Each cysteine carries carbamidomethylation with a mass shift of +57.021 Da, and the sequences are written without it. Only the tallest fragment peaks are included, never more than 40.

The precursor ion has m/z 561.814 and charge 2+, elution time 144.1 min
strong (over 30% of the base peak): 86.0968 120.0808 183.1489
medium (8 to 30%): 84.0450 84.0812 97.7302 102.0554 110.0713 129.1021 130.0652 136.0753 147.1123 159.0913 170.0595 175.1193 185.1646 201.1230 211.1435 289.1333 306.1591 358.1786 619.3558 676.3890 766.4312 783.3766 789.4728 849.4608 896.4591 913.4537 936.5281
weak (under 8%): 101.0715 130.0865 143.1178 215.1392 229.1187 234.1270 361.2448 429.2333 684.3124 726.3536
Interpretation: WFLSLDLTK (0.99)
Elemental formula: C55H83N11O14; Matched intensity: 41%; Bonds covered: 4 of 8; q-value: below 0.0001; Source protein: Wolframin (Wfs1, P56695); Protein positions: 590-598; Order taken from the database: W1-F2, S4-D6, L7-T8
Matched peaks: 86.0968 is immonium L/I | 120.0808 is immonium F | 159.0913 is immonium W | 306.1591 is a2 | 129.1021 is y1-H2O | 789.4728 is y7 | 84.0812 is immonium K-NH3 | 147.1123 is y1 | 676.3890 is y6 | 130.0865 is y1-NH3 | 361.2448 is y3 | 429.2333 is b3-H2O

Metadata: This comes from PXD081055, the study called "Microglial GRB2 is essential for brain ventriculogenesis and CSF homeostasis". The origin of the sample is Mus musculus. Conditions of this sample: material: whole brain; genotype: microglia-specific Grb2 knockout (Cx3cr1-Cre Grb2 fl/fl); health: hydrocephalus. Digestion enzyme: trypsin. Precursors were fragmented using HCD; instrument: Q Exactive Plus.